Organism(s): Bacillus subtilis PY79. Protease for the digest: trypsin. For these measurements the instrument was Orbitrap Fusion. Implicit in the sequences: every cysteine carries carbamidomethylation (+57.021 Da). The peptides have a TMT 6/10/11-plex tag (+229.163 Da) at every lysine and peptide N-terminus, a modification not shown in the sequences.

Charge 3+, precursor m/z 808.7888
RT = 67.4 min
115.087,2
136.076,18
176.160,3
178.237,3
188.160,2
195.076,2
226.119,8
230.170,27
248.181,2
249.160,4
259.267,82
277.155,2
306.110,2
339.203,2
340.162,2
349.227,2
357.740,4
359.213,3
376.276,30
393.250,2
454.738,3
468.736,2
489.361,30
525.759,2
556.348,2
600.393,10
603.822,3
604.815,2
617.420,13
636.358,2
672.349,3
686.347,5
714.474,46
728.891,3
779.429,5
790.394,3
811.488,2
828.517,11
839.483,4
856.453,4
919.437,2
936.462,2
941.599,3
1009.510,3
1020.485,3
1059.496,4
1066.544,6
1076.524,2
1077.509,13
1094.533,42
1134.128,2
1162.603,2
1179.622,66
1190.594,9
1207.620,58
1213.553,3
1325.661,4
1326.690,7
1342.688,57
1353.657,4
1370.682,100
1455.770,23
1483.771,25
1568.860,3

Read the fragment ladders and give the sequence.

The precursor at m/z 808.7888 with charge 3+ has a neutral mass of 2423.345 Da.

We read the y series from the C-terminus, starting from water plus a proton (19.018):
y1 376.276: +357.258 = K(+229.16)
y2 489.361: +113.085 = L/I
y3 617.420: +128.059 = Q
y4 714.474: +97.054 = P
y5 828.517: +114.043 = N
y6 941.599: +113.082 = L/I
From: last y ion; to: whole peptide (MH+); difference: 1482.75 = an unresolved gap

b ions in order from the N-terminus, measured from a proton (1.007):
b1 359.213: +358.206 = E with the terminal +229.16
b ion 936.462: +577.249 = an unresolved gap
b ion 1094.533: +158.071 = possibly A + S, or G + T (order not shown)
b ion 1207.620: +113.087 = L/I
b ion 1370.682: +163.062 = Y
b ion 1483.771: +113.089 = L/I

From these steps alone: E[577.249 Da][158.071 Da]LYLLNPQLK. I and L are not distinguished.

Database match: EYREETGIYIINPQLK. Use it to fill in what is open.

YREE accounts for the 577.249 gap (calc. 577.250).
TG accounts for the 158.071 gap (calc. 158.069).
The peptide's calculated mass is 2423.347 Da.

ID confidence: 0.99
Interpreted peaks: 1370.68 (b9), 1179.62 (a8), 1207.62 (b8), 1342.69 (a9), 714.47 (y4), 1094.53 (b7), 376.28 (y1), 489.36 (y2), 230.17 (cleaved tag), 1483.77 (b10), 1455.77 (a10), 136.08 (imm Y), 1077.51 (b7-NH3), 617.42 (y3), 828.52 (y5), 600.39 (y3-NH3), 1190.59 (b8-NH3), 226.12 (PQ internal), 1066.54 (a7), 1353.66 (b9-NH3), 357.74 (y4++), 249.16 (IY-CO internal), 790.39 (b4-NH3), 941.60 (y6), 1020.49 (b6-NH3), 359.21 (b1), 919.44 (b5-NH3), 339.20 (PQL internal), 811.49 (y5-NH3), 349.23 (y4-NH3++), 1076.52 (b7-H2O), 936.46 (b5), 340.16 (NPQ internal), 277.16 (IY internal), 468.74 (b5++)